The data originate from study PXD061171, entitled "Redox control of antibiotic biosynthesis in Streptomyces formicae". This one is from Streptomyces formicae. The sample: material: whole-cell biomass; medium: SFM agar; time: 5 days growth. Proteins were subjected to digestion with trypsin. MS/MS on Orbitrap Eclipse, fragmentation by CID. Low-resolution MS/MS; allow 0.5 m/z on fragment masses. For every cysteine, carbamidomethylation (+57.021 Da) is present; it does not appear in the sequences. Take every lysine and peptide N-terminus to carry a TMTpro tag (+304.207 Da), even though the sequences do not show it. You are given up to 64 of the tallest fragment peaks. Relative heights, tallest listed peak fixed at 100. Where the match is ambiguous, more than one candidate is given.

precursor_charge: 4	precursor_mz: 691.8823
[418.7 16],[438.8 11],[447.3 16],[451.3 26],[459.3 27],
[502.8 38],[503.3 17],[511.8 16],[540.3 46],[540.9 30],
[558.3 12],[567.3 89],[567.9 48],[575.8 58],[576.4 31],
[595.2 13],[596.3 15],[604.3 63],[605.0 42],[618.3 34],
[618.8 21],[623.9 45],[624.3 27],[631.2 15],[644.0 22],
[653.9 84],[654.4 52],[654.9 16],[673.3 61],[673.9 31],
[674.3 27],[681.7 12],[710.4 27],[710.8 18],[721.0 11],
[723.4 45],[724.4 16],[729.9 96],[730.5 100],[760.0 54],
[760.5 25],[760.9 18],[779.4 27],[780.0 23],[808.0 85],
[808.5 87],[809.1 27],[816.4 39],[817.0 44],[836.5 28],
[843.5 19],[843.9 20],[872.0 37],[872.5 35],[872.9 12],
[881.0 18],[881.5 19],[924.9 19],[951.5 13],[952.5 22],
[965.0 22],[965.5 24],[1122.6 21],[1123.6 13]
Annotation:
mz,ion
451.3,y1
729.9,y10^2+
779.4,y11^2+
808.0,y12^2+
843.9,y13^2+
872.0,y14^2+
965.5,y16^2+
644.0,y16^3+
681.7,y17^3+
624.3,b3
723.4,b4
836.5,b5
604.3,b10^2+
653.9,b11^2+
710.4,b12^2+
760.0,b13^2+
817.0,b14^2+
881.0,b15^2+
596.3,a3
459.3,b2-H2O or y5^2+
1122.6,b19^2+ or a9
724.4,b4 isotope
Proposed sequence: N[Deamidated]GFVLGEGAGVIVLESEEHAK, probability 0.95
PTMs: deamidation on N1 | Monoisotopic mass: 2763.4940 Da | Error: +2.2 ppm | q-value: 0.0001 | Protein: 3-oxoacyl-[acyl-carrier-protein] synthase 2 (KY5_2468, A0A291Q7I7) | Organism: Streptomyces formicae | Measured neutral mass: 2763.500 Da | Residues whose order the peaks leave open: N1-F3, G6-E7, S16-A20